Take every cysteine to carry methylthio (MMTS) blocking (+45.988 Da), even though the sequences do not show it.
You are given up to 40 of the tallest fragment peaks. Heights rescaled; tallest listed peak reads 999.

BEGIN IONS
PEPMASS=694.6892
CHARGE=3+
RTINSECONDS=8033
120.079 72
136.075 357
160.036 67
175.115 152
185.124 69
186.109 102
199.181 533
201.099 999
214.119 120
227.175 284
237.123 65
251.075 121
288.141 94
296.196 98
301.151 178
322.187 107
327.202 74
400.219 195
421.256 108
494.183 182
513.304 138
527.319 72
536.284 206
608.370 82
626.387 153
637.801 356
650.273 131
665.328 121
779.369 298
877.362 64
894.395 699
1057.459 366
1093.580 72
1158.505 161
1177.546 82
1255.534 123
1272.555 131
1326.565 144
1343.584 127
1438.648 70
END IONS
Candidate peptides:
1) LLSVNVLANTYDNEDVFR (confidence 99%)
Modified residues: none
Monoisotopic mass: 2081.0429 Da
Matched intensity: 64%
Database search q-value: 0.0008
Source protein: Myoglobin-1 (myb-1, G3C8V8)
Protein positions: 90-107
Measured neutral mass: 2081.046 Da
Specificity: one end was not made by the enzyme
Peaks accounted for: 894.395 (y7) | 199.181 (a2) | 1057.459 (y8) | 136.075 (imm. Y) | 779.369 (y6) | 227.175 (b2) | 536.284 (y4) | 400.219 (int. SVNV) | 301.151 (int. SVN) | 1158.505 (y9) | 626.387 (b6) | 1326.565 (y11-NH3) | 1272.555 (y10) | 1343.584 (y11) | 1255.534 (y10-NH3) | 665.328 (y5) | 214.119 (int. VN) | 421.256 (y3) | 322.187 (y2) | 296.196 (b3-H2O) | 327.202 (int. NVL) | 120.079 (imm. F) | 527.319 (b5) | 1438.648 (y12-H2O) | 877.362 (y7-NH3)

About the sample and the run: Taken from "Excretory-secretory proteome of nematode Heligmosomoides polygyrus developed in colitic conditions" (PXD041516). organism=Heligmosomoides polygyrus bakeri. Sample details: material: excretory-secretory products; time: L4 stage (6 days post infection). Enzymatic digestion was performed using trypsin. Analysis was carried out on LTQ Orbitrap Elite.